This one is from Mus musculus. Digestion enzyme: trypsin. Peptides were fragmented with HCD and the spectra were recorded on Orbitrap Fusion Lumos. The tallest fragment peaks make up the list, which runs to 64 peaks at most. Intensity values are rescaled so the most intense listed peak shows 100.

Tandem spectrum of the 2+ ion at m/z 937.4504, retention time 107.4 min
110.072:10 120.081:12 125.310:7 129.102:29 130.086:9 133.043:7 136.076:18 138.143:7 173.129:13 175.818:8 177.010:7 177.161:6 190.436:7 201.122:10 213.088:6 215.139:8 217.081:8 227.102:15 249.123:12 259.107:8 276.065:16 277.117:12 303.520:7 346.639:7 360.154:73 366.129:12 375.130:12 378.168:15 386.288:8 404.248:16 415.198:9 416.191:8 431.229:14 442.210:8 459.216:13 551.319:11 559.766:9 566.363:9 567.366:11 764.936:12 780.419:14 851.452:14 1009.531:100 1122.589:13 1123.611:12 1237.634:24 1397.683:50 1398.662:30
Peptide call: EFTVC[+57.0215]DIGTASAAFGTVK
Estimated probability: 0.99
Alternatives: none
Elemental formula: C82H128N20O28S
Mass error: -3.5 ppm
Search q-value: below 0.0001
From protein: Nuclear pore complex protein Nup160 (Nup160, Q9Z0W3)
Position in protein: 27-44
Protein's organism: Mus musculus
Order not fixed by the main ion series: E1-F2, G8-T9, S11-A13, G15-K18
Peaks accounted for:
110.072 10 ?
120.081 12 imm F
125.310 7 ?
129.102 29 y(1)-H2O
130.086 9 y(1)-NH3
133.043 7 imm C(cam)
136.076 18 ?
138.143 7 ?
173.129 13 TV-CO internal
175.818 8 ?
177.010 7 ?
177.161 6 ?
190.436 7 ?
201.122 10 TV internal
213.088 6 ?
215.139 8 ?
217.081 8 ?
227.102 15 ?
249.123 12 a(2)
259.107 8 b(2)-H2O
276.065 16 C[+57.0215]D internal
277.117 12 b(2)
303.520 7 ?
346.639 7 ?
360.154 73 b(3)-H2O
366.129 12 ?
375.130 12 VC[+57.0215]D internal
378.168 15 b(3)
386.288 8 ?
404.248 16 y(4)
415.198 9 ?
416.191 8 ?
431.229 14 ?
442.210 8 ?
459.216 13 b(4)-H2O
551.319 11 y(5)
559.766 9 ?
566.363 9 ?
567.366 11 ?
764.936 12 ?
780.419 14 y(8)
851.452 14 y(9)
1009.531 100 y(11)
1122.589 13 y(12)
1123.611 12 ?
1237.634 24 y(13)
1397.683 50 y(14)
1398.662 30 ?